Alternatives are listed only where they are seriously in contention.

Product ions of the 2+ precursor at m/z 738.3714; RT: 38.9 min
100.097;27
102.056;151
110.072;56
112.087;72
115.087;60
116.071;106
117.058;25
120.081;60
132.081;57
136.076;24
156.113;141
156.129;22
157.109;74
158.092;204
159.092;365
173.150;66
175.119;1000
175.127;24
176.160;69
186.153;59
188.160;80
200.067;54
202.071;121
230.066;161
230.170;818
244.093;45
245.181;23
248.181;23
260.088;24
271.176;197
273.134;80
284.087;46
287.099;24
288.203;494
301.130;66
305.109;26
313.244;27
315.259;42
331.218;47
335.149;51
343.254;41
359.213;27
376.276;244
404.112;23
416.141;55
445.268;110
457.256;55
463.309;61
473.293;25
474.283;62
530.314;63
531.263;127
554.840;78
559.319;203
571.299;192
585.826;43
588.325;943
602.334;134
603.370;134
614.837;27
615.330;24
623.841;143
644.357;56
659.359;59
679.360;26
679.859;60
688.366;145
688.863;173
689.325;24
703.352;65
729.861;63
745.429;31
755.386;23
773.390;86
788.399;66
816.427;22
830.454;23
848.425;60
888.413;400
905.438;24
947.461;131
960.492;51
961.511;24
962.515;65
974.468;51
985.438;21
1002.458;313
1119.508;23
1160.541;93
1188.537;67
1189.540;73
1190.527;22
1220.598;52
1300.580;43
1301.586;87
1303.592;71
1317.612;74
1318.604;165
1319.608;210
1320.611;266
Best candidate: (+229.16)-EEGK(+100.02)DNWIR (confidence 90%)
Mods: a TMT 6/10/11-plex tag on the N-terminus and succinylation on K4
Chemical formula: C61[13C]4H99N16[15N]O22
Calculated monoisotopic mass: 1474.7255 Da
Precursor error: +1.9 ppm
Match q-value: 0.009
Precursor neutral mass: 1474.728 Da
Identified fragments: 102.056 = Imm-E | 112.087 = Imm-R-NH3 | 157.109 = y1-H2O | 158.092 = y1-NH3 | 159.092 = Imm-W | 175.119 = y1 | 230.170 = cleaved tag | 271.176 = y2-NH3 | 273.134 = int(NW-CO) | 288.203 = y2 | 301.130 = int(NW) | 331.218 = a1 | 359.213 = b1 | 457.256 = y3-NH3 | 474.283 = y3 | 571.299 = y4-NH3 | 588.325 = y4 | 703.352 = y5 | 729.861 = precursor-NH3++ | 773.390 = b4 | 888.413 = b5 | 974.468 = a6 | 985.438 = b6-NH3 | 1002.458 = b6 | 1160.541 = a7 | 1188.537 = b7 | 1189.540 = b7 isotope

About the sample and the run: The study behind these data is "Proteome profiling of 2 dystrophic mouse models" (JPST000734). Sample species: Mus musculus. The digest was prepared with trypsin. Instrument: Q Exactive (fragmentation by HCD).